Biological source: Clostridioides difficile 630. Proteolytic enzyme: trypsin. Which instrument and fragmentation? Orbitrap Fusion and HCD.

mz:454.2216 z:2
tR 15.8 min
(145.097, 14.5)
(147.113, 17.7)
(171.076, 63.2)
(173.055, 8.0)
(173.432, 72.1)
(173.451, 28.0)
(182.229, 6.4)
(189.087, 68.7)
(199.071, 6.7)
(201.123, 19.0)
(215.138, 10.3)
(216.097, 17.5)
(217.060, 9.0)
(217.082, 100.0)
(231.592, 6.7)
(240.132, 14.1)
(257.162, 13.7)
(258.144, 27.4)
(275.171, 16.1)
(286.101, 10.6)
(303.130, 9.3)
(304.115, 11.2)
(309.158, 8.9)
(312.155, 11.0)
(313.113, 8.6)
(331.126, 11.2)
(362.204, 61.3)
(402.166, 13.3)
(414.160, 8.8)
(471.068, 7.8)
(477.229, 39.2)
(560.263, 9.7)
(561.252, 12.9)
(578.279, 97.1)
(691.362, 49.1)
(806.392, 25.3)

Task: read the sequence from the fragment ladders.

Precursor record: m/z 454.2216 | charge 2+ | neutral mass 906.429 Da.

Series: y; read from: C-terminus; start: water plus a proton (19.018):
y1 147.113: +128.095 = K
y2 275.171: +128.058 = Q
y3 362.204: +87.033 = S
y4 477.229: +115.025 = D
y5 578.279: +101.050 = T
y6 691.362: +113.083 = L/I
y7 806.392: +115.030 = D
Beyond the last y ion, up to the whole peptide (MH+): 101.04 = T

Peptide: TDITDSQK | calculated mass: 906.429 Da. Telling L from I takes more than these masses.

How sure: 99%
Labelled peaks: 147.113 y1 | 275.171 y2 | 362.204 y3 | 477.229 y4 | 578.279 y5 | 691.362 y6 | 806.392 y7 | 217.082 b2 | 257.162 y2-H2O | 258.144 y2-NH3 | 560.263 y5-H2O | 561.252 y5-NH3 | 199.071 b2-H2O | 312.155 b3-H2O | 189.087 a2 | 215.138 int. IT | 216.097 int. SQ | 286.101 int. TDS-H2O | 304.115 int. TDS | 313.113 int. DSQ-H2O | 331.126 int. DSQ